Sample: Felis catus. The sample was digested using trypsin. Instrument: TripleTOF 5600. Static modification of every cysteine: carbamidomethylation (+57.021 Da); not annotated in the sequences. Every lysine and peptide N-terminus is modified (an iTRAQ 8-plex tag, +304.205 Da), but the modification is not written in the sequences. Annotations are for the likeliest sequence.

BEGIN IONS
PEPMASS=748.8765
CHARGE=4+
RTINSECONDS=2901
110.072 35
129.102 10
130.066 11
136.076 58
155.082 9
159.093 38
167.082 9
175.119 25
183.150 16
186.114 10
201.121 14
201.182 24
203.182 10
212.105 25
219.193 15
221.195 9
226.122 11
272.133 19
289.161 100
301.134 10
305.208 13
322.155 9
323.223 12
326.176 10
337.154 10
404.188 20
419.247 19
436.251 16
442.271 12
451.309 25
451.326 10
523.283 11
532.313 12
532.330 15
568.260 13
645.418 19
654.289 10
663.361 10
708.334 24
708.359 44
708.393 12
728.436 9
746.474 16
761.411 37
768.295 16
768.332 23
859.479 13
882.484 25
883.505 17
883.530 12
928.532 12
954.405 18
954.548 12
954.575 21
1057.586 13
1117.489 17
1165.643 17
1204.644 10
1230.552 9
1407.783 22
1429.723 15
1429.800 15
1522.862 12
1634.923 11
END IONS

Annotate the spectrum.
175.119 = y1, 289.161 = y2, 419.247 = b1, 532.330 = b2, 645.418 = b3, 746.474 = b4, 883.530 = b5, 442.271 = b5²⁺, 954.575 = b6, 1165.643 = b8, 1407.783 = b10, 761.411 = b11²⁺, 1634.923 = b12, 882.484 = b13²⁺, 272.133 = y2-NH3, 212.105 = internal PN, 110.072 = immonium H, 136.076 = immonium Y, 159.093 = immonium W

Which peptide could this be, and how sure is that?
{"NIITHAPNLENIELYWNSYNNR": "99%"}

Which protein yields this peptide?
NDRG family member 2 (NDRG2, A0ABI7Y0K3), residues 239 to 260.

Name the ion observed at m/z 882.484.
m/z 882.484 is due to b13²⁺, that is, the first 13 residues (NIITHAPNLENIE), charge 2+.

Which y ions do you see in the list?
y1 and y2.

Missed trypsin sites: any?
No missed cleavages.